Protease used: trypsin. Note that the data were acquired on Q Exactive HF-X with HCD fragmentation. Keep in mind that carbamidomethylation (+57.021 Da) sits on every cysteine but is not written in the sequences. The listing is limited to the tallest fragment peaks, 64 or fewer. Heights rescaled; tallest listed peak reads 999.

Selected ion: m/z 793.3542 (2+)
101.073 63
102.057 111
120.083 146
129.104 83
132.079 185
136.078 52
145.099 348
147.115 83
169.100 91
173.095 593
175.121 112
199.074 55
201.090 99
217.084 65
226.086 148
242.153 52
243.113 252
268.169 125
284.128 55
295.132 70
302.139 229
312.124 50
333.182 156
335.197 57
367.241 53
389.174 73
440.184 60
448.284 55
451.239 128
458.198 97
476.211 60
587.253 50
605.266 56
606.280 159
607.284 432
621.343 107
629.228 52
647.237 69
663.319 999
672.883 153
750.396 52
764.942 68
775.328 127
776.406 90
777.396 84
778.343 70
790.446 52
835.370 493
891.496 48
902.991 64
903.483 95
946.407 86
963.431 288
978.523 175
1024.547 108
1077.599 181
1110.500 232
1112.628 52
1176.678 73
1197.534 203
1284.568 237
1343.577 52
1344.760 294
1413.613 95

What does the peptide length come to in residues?
It has 14 residues.

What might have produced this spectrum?
TAESSFQGDPDRFE, probability 0.99

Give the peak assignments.
101.073 (immonium Q) | 102.057 (immonium E) | 120.083 (immonium F) | 145.099 (a(2)) | 173.095 (b(2)) | 199.074 (internal-ES-H2O) | 201.090 (internal-AE) | 217.084 (internal-ES) | 284.128 (b(3)-H2O) | 295.132 (y(2)) | 302.139 (b(3)) | 389.174 (b(4)) | 451.239 (y(3)) | 458.198 (b(5)-H2O) | 605.266 (b(6)-H2O) | 663.319 (y(5)) | 778.343 (y(6)) | 835.370 (y(7)) | 946.407 (y(8)-NH3) | 963.431 (y(8)) | 1110.500 (y(9)) | 1197.534 (y(10)) | 1284.568 (y(11)) | 1413.613 (y(12))
Likely also present: NQPAVVSTENVTLSK, charge 2, m/z 793.94; its peaks: 147.115 (y(1)) | 243.113 (b(2)) | 448.284 (y(4)) | 790.446 (y(7)) | 891.496 (y(8)) | 978.523 (y(9)) | 1077.599 (y(10)) | 1344.760 (y(13))